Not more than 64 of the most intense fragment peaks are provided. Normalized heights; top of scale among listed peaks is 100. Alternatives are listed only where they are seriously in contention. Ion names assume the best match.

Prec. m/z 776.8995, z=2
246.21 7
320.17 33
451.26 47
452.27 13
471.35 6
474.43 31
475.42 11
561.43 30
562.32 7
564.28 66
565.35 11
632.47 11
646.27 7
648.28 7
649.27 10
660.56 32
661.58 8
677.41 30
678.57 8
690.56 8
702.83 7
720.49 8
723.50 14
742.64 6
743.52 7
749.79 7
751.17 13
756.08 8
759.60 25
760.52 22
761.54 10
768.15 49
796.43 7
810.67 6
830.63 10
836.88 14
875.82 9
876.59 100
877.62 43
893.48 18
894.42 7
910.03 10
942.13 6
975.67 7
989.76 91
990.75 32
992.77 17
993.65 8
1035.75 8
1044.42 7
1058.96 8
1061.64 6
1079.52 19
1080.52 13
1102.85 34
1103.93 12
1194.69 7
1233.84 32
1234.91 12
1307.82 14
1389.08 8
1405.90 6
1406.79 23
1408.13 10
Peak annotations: 246.21 is y(2) | 320.17 is b(2) | 451.26 is b(3) | 452.27 is b(3) isotope | 474.43 is y(4) | 475.42 is y(4) isotope | 561.43 is y(5) | 562.32 is y(5) isotope | 564.28 is b(4) | 565.35 is b(4) isotope | 649.27 is a(5) | 660.56 is y(6) | 661.58 is y(6) isotope | 677.41 is b(5) | 678.57 is b(5) isotope | 768.15 is precursor-H2O^2 | 876.59 is y(8) | 877.62 is y(8) isotope | 893.48 is b(7) | 894.42 is b(7) isotope | 989.76 is y(9) | 990.75 is y(9) isotope | 992.77 is b(8) | 993.65 is b(8) isotope | 1061.64 is b(9)-H2O | 1079.52 is b(9) | 1080.52 is b(9) isotope | 1102.85 is y(10) | 1103.93 is y(10) isotope | 1194.69 is b(10) | 1233.84 is y(11) | 1234.91 is y(11) isotope | 1307.82 is b(11) | 1406.79 is b(12)
Putative peptide: (cam)-FDMLLTDVSDIVK
Certainty: leaning, 75%
Precursor neutral mass: 1551.784 Da

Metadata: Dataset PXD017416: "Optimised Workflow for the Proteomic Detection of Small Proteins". Material from Bacillus subtilis subsp. subtilis str. 168 was analysed. The protease used was trypsin. For these spectra the fragmentation method was CID. Fragments were measured at unit resolution, so match them within 0.5 m/z.